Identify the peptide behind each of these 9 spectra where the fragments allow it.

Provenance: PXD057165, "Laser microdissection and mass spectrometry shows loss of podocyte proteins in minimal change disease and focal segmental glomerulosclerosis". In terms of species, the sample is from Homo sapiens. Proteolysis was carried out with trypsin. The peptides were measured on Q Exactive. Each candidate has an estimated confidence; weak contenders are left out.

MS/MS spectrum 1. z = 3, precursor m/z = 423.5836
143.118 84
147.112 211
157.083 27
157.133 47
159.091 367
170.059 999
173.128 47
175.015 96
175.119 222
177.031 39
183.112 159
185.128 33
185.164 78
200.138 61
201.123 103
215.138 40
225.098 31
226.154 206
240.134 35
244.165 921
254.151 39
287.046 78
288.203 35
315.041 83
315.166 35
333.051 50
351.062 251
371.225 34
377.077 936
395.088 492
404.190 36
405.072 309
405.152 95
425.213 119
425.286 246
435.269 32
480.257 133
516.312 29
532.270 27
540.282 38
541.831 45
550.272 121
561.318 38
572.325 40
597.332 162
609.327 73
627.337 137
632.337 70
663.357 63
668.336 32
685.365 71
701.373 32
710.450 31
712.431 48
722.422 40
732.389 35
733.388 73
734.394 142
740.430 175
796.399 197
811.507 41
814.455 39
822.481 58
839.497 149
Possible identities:
1. WEK(+14.02)VQQLVPK	0.70
2. WE(+14.02)KVQQLVPK	0.20
The fragments leave the site open.
Species: Homo sapiens
Ion assignments for the leading candidate: 147.11 y1, 159.09 imm(W), 226.15 y2-H2O, 244.17 y2, 371.23 EK(+14.02)V internal, 540.28 b4-NH3, 541.83 y9^2, 668.34 b5-NH3, 685.37 b5, 712.43 y6, 796.40 b6-NH3, 811.51 y7

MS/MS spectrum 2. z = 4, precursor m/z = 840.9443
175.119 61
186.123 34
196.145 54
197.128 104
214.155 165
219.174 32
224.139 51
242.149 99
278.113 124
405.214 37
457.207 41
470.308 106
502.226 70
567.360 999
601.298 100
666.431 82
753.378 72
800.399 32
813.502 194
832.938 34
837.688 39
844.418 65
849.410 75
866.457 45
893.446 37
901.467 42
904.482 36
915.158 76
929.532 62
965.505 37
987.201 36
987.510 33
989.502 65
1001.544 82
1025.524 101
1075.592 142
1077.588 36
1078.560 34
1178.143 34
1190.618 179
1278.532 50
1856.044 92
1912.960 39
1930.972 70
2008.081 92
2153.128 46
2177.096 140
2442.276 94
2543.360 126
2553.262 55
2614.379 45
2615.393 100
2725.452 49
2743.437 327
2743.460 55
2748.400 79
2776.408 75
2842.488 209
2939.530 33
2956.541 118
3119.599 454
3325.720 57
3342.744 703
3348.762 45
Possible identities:
1. QLYNVEATSYALLALLQLKDFDFVPPVVR with a calcium ion in place of two protons (+37.947 Da) (unlocalised)	0.90
Species: Homo sapiens
Ion assignments: 175.12 y1, 197.13 VP internal, 214.16 a2, 224.14 b2-H2O, 242.15 b2, 278.11 YN internal, 405.21 b3, 470.31 y4, 502.23 b4-NH3, 567.36 y5, 601.30 b5-NH3, 666.43 y6, 800.40 b7-H2O, 813.50 y7, 915.16 y24^3, 1075.59 y9, 1178.14 y20^2, 2008.08 y17, 2442.28 y21, 2543.36 y22, 2614.38 y23, 2615.39 y23 M+1, 2725.45 y24-H2O, 2743.44 y24, 2776.41 b24-H2O, 2842.49 y25, 2939.53 y26-NH3, 2956.54 y26, 3119.60 y27

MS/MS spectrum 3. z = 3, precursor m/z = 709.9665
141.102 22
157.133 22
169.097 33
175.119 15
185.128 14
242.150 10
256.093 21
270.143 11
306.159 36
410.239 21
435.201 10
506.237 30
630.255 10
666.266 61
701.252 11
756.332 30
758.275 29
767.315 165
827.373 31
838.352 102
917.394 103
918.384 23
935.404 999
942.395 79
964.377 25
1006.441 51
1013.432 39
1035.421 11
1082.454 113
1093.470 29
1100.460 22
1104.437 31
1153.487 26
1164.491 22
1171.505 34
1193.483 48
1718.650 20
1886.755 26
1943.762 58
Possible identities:
1. ALGPAGC(+57.02)EADASAPATC(+57.02)AEMR + a sodium ion in place of a proton (+21.982 Da) (site open)	0.90
Species: Homo sapiens
Ion assignments: 141.10 PA-CO internal, 157.13 a2, 169.10 PA internal, 175.12 y1, 185.13 b2, 242.15 b3, 270.14 PAT internal, 306.16 y2, 410.24 b5, 435.20 y3, 506.24 y4, 630.26 PATC(+57.02)AE internal, 666.27 y5, 756.33 b8, 767.32 y6, 827.37 b9, 838.35 y7, 917.39 y8-H2O, 918.38 y8-NH3, 935.40 y8, 964.38 b10, 1006.44 y9, 1035.42 b11, 1093.47 y10, 1104.44 b12-H2O, 1193.48 b13, 1718.65 y16, 1886.76 y18, 1943.76 y19

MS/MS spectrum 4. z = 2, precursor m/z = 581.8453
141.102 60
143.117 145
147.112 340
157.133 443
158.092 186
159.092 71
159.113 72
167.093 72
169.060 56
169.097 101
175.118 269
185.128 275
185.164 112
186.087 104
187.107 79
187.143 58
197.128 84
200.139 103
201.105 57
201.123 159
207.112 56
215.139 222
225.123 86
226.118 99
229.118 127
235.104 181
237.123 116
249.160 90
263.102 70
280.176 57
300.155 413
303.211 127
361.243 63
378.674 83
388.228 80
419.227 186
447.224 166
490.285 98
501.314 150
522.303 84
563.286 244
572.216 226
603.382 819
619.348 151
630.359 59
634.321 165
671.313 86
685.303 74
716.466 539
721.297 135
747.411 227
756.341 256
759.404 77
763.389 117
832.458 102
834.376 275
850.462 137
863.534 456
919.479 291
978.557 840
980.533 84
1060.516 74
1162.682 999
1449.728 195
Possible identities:
1. ALDFIASK(+14.02)GVK	0.80
2. ALDFIASKGVK(+14.02)	0.05
The fragments leave the site open.
Ion assignments for the leading candidate: 147.11 y1, 157.13 a2, 185.13 b2, 300.16 b3, 419.23 a4, 447.22 b4, 603.38 y6, 716.47 y7, 863.53 y8, 978.56 y9, 1162.68 parent

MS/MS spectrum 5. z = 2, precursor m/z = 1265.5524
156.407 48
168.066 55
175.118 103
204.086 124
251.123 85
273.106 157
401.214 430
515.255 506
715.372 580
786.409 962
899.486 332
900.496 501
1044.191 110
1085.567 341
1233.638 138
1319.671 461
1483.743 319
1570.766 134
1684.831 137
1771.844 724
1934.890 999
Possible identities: unidentified

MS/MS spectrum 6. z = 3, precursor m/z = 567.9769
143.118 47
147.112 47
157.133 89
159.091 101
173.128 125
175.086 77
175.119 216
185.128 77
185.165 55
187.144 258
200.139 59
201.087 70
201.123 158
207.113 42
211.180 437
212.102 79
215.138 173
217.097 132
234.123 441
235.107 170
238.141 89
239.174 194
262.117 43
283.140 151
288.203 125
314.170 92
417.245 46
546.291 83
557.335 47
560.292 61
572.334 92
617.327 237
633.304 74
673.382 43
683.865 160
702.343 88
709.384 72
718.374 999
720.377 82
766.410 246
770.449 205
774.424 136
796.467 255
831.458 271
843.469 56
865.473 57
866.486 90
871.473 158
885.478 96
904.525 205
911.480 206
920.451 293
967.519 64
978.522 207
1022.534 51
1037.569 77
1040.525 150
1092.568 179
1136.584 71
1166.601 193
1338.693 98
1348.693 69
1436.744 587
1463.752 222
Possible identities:
1. (+26.02)-VLAGDKNFITAEELR	0.85
Species: Homo sapiens; Stretches of unproven order: V1-L2, A3-K6
Ion assignments: 175.12 y1, 211.18 a2, 239.17 b2, 288.20 y2, 417.25 y3, 546.29 y4, 617.33 y5, 718.37 y6, 831.46 y7, 843.47 a8, 871.47 b8, 967.52 b9-NH3, 978.52 y8, 1092.57 y9, 1463.75 y13

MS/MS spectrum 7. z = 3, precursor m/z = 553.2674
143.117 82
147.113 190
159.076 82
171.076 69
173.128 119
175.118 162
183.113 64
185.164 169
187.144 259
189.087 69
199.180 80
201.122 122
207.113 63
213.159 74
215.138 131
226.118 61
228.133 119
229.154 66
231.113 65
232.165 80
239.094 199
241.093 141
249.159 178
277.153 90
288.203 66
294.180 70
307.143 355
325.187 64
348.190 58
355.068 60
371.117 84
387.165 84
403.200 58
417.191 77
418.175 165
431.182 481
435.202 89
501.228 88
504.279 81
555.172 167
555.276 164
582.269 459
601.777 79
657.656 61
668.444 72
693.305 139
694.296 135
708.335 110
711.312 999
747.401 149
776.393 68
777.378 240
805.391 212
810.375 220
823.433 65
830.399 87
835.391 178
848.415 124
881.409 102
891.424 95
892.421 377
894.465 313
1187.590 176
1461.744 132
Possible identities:
1. LYAK(+27.99)TGDAVEFQC(+57.02)K	0.85
Species: Homo sapiens; Stretches of unproven order: L1-Y2, T5-D7
Ion assignments: 147.11 y1, 249.16 a2, 277.15 b2, 307.14 y2, 348.19 b3, 417.19 y3-H2O, 418.18 y3-NH3, 435.20 y3, 504.28 b4, 582.27 y4, 693.31 y5-H2O, 711.31 y5, 777.38 b7, 810.38 y6, 830.40 b8-H2O, 848.42 b8, 881.41 y7

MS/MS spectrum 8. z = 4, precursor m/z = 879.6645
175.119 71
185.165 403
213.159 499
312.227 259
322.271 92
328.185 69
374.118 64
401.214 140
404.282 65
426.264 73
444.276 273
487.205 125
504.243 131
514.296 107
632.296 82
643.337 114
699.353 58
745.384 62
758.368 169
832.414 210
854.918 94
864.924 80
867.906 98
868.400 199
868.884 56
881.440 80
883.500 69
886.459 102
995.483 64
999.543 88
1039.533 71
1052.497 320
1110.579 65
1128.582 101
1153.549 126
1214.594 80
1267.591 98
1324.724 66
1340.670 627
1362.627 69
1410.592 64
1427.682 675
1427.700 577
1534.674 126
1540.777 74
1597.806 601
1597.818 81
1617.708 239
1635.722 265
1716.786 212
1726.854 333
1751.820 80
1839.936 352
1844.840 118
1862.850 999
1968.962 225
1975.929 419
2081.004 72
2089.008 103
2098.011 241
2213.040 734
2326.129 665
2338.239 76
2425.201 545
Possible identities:
1. N(+0.98)GHSESSGLIHLEGDTVQIIC(+57.02)NTGYSLQNNEK	0.80
Ion assignments: 504.24 y4, 632.30 y5, 745.38 y6, 832.41 y7, 867.91 b17^2, 995.48 y8, 1052.50 y9, 1153.55 y10, 1267.59 y11, 1362.63 b13, 1410.59 y12-NH3, 1534.67 b15, 1617.71 b16-H2O, 1635.72 b16, 1716.79 b17-H2O, 1844.84 b18-H2O, 1862.85 b18, 1975.93 b19, 2089.01 b20

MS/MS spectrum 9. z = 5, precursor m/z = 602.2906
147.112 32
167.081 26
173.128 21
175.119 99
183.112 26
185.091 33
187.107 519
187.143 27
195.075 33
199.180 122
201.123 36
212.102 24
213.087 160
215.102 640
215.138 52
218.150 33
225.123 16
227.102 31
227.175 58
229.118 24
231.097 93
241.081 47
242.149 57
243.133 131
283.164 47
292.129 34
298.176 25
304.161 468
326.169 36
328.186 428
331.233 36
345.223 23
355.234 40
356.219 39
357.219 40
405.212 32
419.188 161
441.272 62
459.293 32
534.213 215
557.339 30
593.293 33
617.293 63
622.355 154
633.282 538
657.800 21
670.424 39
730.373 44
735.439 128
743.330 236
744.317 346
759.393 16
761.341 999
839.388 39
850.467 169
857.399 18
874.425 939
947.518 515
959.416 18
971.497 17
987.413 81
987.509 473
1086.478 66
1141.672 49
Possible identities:
1. KEEYGHNEVVEYDC(+57.02)NPNFIINGPK(+14.02)K	0.35
Ion assignments: 147.11 y1, 185.09 b3-H2O^2, 557.34 y5, 657.80 b11^2, 670.42 y6, 874.43 y22^3, 959.42 a8, 987.41 b8, 1086.48 b9, 1141.67 y10